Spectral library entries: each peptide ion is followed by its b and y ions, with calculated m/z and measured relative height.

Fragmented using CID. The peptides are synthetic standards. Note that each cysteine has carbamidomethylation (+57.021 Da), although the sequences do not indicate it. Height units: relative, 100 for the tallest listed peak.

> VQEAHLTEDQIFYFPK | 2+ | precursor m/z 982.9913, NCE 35
1737.848 | 6 y14; 1721.817 | 47 b14; 1608.806 | 7 y13
1574.749 | 30 b13; 1537.769 | 26 y12; 1411.685 | 19 b12
1400.710 | 51 y11; 1287.626 | 100 y10; 1264.617 | 25 b11
1186.578 | 27 y9; 1151.533 | 11 b10; 1057.535 | 20 y8
1023.474 | 25 b9; 942.508 | 34 y7; 933.457 | 3 y15++
909.938 | 4 b15++; 908.447 | 13 b8; 869.428 | 19 y14++
861.412 | 1 b14++; 814.450 | 6 y6; 804.906 | 18 y13++
787.878 | 4 b13++; 779.405 | 13 b7; 769.388 | 30 y12++
706.346 | 4 b12++; 701.366 | 22 y5; 678.357 | 37 b6
632.812 | 5 b11++; 576.270 | 3 b10++; 565.273 | 20 b5
554.297 | 11 y4; 428.214 | 2 b4; 391.234 | 18 y3
357.177 | 3 b3

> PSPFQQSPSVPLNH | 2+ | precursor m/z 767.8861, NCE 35
1379.695 | 16 b13; 1350.680 | 3 y12; 1265.652 | 6 b12
1253.627 | 2 y11; 1106.559 | 6 y10; 1055.516 | 57 b10
978.500 | 6 y9; 956.447 | 2 b9; 869.415 | 3 b8
850.442 | 24 y8; 772.362 | 1 b7; 719.360 | 12 y13++
685.330 | 15 b6; 675.844 | 68 y12++; 666.357 | 13 y6
627.317 | 4 y11++; 579.325 | 4 y5; 557.272 | 8 b5
553.783 | 3 y10++; 480.257 | 100 y4; 429.213 | 4 b4
425.725 | 1 y8++; 383.204 | 2 y3; 270.120 | 5 y2

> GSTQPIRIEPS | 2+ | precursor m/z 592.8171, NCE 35
982.532 | 100 b9; 939.526 | 3 y8; 853.489 | 11 b8
811.467 | 53 y7; 740.405 | 12 b7; 714.414 | 3 y6
601.330 | 11 y5; 584.304 | 11 b6; 564.306 | 3 y10++
540.296 | 8 b10++; 520.790 | 10 y9++; 491.769 | 15 b9++
471.220 | 3 b5; 470.267 | 4 y8++; 445.229 | 4 y4
427.248 | 2 b8++; 406.237 | 2 y7++; 374.167 | 5 b4
357.711 | 3 y6++; 332.145 | 3 y3; 246.108 | 1 b3
203.103 | 32 y2

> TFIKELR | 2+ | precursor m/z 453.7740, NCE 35
732.429 | 2 b6; 658.425 | 100 y5; 619.345 | 37 b5
545.341 | 72 y4; 490.302 | 4 b4; 417.246 | 34 y3
403.250 | 23 y6++; 362.207 | 7 b3; 329.716 | 36 y5++
288.203 | 64 y2; 273.174 | 2 y4++; 249.123 | 45 b2
175.119 | 5 y1

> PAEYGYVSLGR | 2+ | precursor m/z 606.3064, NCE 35
1114.553 | 16 y10; 1043.516 | 65 y9; 1037.494 | 3 b10
980.472 | 3 b9; 914.473 | 75 y8; 867.388 | 7 b8
780.356 | 21 b7; 751.410 | 100 y7; 694.388 | 38 y6
681.288 | 21 b6; 557.780 | 3 y10++; 531.325 | 42 y5
518.225 | 11 b5; 461.203 | 34 b4; 457.740 | 2 y8++
432.257 | 50 y4; 345.224 | 10 y3; 298.140 | 33 b3
232.140 | 7 y2; 175.119 | 2 y1

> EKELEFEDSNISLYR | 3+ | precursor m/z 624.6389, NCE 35
1221.527 | 4 b10; 1107.484 | 2 b9; 1020.452 | 3 b8
967.484 | 7 y8; 905.425 | 4 b7; 852.457 | 4 y7
849.399 | 4 b14++; 807.886 | 2 y13++; 776.383 | 5 b6
767.867 | 3 b13++; 765.425 | 8 y6; 711.325 | 5 b12++
686.823 | 2 y11++; 667.809 | 27 b11++; 651.382 | 23 y5
629.314 | 5 b5; 611.267 | 11 b10++; 554.246 | 4 b9++
548.767 | 4 y9++; 538.298 | 100 y4; 500.271 | 4 b4
484.246 | 1 y8++; 453.216 | 2 b7++; 426.732 | 2 y7++
338.182 | 10 y2; 326.195 | 2 y5++

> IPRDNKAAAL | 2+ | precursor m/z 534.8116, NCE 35
955.532 | 2 y9; 937.521 | 3 b9; 866.484 | 9 b8
858.479 | 1 y8; 795.447 | 18 b7; 724.410 | 22 b6
702.378 | 2 y7; 596.315 | 6 b5; 587.351 | 10 y6
482.272 | 21 b4; 478.270 | 59 y9++; 473.308 | 2 y5
469.264 | 100 b9++; 433.746 | 71 b8++; 429.743 | 3 y8++
398.227 | 30 b7++; 367.245 | 3 b3; 362.709 | 8 b6++
345.213 | 2 y4; 274.176 | 2 y3; 211.144 | 2 b2
203.139 | 5 y2

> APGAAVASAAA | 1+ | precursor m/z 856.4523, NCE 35
785.415 | 6 y10; 767.405 | 100 b10; 696.367 | 93 b9
688.362 | 3 y9; 625.330 | 16 b8; 560.304 | 2 y7
538.298 | 23 b7; 489.267 | 2 y6; 467.261 | 31 b6
368.193 | 6 b5; 297.156 | 5 b4

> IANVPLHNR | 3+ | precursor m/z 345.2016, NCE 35
636.358 | 13 y5; 460.757 | 100 y8++; 430.243 | 2 b8++
426.221 | 38 y3; 425.238 | 90 y7++; 373.221 | 1 b7++
368.217 | 8 y6++; 318.682 | 17 y5++; 299.171 | 8 b3
185.128 | 23 b2; 175.119 | 5 y1

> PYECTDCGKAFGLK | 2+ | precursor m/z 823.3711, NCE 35
1548.682 | 4 y13; 1499.629 | 15 b13; 1386.545 | 25 b12
1385.619 | 37 y12; 1329.524 | 27 b11; 1256.576 | 60 y11
1182.455 | 16 b10; 1111.418 | 25 b9; 1096.546 | 52 y10
995.498 | 44 y9; 983.323 | 4 b8; 926.302 | 9 b7
880.471 | 100 y8; 774.845 | 64 y13++; 766.271 | 79 b6
750.318 | 12 b13++; 720.440 | 33 y7; 693.313 | 72 y12++
665.266 | 3 b11++; 663.419 | 8 y6; 651.244 | 9 b5
628.792 | 23 y11++; 591.731 | 3 b10++; 556.213 | 2 b9++
550.197 | 17 b4; 548.776 | 4 y10++; 535.324 | 33 y5
498.253 | 2 y9++; 464.287 | 25 y4; 440.739 | 5 y8++
390.166 | 28 b3; 317.218 | 16 y3; 261.123 | 13 b2
260.197 | 5 y2

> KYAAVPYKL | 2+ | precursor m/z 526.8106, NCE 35
924.519 | 95 y8; 921.519 | 13 b8; 793.424 | 100 b7
761.456 | 57 y7; 690.419 | 18 y6; 630.361 | 10 b6
619.381 | 21 y5; 533.308 | 68 b5; 520.313 | 93 y4
462.763 | 9 y8++; 461.263 | 13 b8++; 434.240 | 23 b4
423.260 | 5 y3; 397.216 | 2 b7++; 381.231 | 2 y7++
363.203 | 13 b3; 292.166 | 22 b2; 267.158 | 2 b5++
260.660 | 23 y4++; 260.197 | 27 y2; 217.624 | 1 b4++

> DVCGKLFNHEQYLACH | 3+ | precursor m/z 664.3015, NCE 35
1171.495 | 1 y9; 1071.504 | 5 b9; 1057.452 | 4 y8
938.435 | 1 y15++; 934.445 | 9 b8; 920.393 | 24 y7
918.414 | 47 b15++; 888.901 | 100 y14++; 838.398 | 26 b14++
820.402 | 9 b7; 808.886 | 70 y13++; 802.880 | 24 b13++
791.350 | 24 y6; 780.375 | 18 y12++; 746.338 | 19 b12++
716.327 | 32 y11++; 673.334 | 8 b6; 600.777 | 26 b10++
586.251 | 36 y9++; 560.250 | 9 b5; 536.256 | 19 b9++
529.230 | 22 y8++; 500.229 | 15 y4; 467.726 | 1 b8++
460.700 | 3 y7++; 432.155 | 4 b4; 387.145 | 16 y3
375.133 | 11 b3; 316.107 | 11 y2; 215.103 | 5 b2

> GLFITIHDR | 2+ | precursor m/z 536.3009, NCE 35
901.489 | 15 y7; 897.483 | 11 b8; 782.456 | 9 b7
754.421 | 37 y6; 645.397 | 2 b6; 641.337 | 100 y5
540.289 | 1 y4; 507.790 | 9 y8++; 451.248 | 65 y7++
449.245 | 1 b8++; 431.265 | 7 b4; 427.205 | 32 y3
377.714 | 16 y6++; 321.172 | 5 y5++; 318.181 | 39 b3
290.146 | 8 y2; 270.648 | 1 y4++; 175.119 | 9 y1
171.113 | 2 b2